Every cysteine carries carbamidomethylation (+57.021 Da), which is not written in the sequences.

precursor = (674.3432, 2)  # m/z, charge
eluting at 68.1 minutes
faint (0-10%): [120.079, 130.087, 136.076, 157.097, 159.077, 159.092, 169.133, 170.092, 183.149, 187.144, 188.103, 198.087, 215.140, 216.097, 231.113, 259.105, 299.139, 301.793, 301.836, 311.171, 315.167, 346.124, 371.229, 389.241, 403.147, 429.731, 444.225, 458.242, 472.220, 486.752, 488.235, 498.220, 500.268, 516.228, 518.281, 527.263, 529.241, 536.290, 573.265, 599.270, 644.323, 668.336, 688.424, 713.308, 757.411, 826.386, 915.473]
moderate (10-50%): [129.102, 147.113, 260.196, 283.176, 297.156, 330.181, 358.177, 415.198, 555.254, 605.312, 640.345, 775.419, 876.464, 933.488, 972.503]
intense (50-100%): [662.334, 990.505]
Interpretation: (pyro)-EFVGGTIGSEELK 75%; alternatively something else 25%
Neutral mass: 1346.672 Da
Peak assignments: y1 = 147.113; y2 = 260.196; y3 = 389.241; y4 = 518.281; y5 = 605.312; y6 = 662.334; y7 = 775.419; y8 = 876.464; y9 = 933.488; y10 = 990.505; b2 = 259.105; b3 = 358.177; b4 = 415.198; b5 = 472.220; b6 = 573.265; y1-H2O = 129.102; y1-NH3 = 130.087; y3-H2O = 371.229; y4-H2O = 500.268; y6-H2O = 644.323; y7-H2O = 757.411; y8-H2O 2+ = 429.731; y9-H2O = 915.473; y9-H2O 2+ = 458.242; y10-H2O = 972.503; y10-H2O 2+ = 486.752; y11-H2O 2+ = 536.290; b6-H2O = 555.254; b7-H2O = 668.336; a2 = 231.113; a3 = 330.181; a5 = 444.225; int. VG = 157.097; int. GT = 159.077; int. TI-CO = 187.144; int. GGT-H2O = 198.087; int. TI = 215.140; int. GGT = 216.097; int. VGGT = 315.167; int. SEE = 346.124; int. GSEE = 403.147; imm F = 120.079

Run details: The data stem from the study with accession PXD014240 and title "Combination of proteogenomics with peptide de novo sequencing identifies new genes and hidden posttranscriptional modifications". Organism: Sordaria macrospora. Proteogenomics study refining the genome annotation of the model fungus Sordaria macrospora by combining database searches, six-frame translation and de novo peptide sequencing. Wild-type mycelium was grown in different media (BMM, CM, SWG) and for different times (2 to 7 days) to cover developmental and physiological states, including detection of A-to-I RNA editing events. Sample details: strain: R19027 (wild type); genotype: wild type; genome: PRJNA391581; material: mycelium; time: 7 days; medium: BMM liquid medium; method: trypsin digestion, pH 8. Peptides were produced with trypsin as the protease.